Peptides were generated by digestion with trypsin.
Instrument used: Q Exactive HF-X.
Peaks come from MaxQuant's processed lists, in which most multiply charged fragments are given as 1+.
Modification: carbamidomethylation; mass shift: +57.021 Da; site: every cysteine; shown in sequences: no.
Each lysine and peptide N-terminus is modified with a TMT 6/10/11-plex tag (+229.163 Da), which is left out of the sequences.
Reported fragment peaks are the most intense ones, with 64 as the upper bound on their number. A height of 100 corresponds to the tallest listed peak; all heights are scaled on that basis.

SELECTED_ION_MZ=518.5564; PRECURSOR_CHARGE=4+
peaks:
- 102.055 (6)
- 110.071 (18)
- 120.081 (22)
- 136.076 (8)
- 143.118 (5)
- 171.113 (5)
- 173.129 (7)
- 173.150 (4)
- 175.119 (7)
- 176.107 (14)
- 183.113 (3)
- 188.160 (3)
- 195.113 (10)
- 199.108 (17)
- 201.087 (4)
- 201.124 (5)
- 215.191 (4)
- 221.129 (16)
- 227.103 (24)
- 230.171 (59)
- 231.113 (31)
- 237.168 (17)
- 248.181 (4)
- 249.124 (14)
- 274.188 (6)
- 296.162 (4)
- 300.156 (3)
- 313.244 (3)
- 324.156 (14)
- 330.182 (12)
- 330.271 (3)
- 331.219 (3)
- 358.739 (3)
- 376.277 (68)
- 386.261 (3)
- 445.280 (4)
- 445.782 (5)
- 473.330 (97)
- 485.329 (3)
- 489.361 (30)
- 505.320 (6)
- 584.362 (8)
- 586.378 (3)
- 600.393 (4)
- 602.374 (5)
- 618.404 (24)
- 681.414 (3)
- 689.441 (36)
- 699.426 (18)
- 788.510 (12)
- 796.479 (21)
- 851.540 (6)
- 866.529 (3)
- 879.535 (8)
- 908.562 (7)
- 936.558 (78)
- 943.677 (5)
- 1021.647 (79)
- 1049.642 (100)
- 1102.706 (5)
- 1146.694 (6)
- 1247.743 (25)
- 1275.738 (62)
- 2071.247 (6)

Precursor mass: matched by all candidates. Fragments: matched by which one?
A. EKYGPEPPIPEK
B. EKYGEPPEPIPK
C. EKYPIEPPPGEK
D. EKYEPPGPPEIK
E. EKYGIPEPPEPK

E

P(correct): 99%
Assignments: {"y1+": 376.277, "y2+": 473.330, "y2++": 237.168, "y3+": 602.374, "y4+": 699.426, "y5+": 796.479, "b2++": 358.739, "b3+": 879.535, "b4+": 936.558, "b5+": 1049.642, "b6+": 1146.694, "b7+": 1275.738, "y3-H2O+": 584.362, "y4-H2O+": 681.414, "a1+": 331.219, "a3+": 851.540, "a4+": 908.562, "a5+": 1021.647, "a7+": 1247.743, "internal GI-CO": 143.118, "internal GI": 171.113, "internal PP": 195.113, "internal PE-CO": 199.108, "internal PE": 227.103, "internal PEP": 324.156, "imm. E": 102.055, "imm. Y": 136.076, "intact tag": 230.171}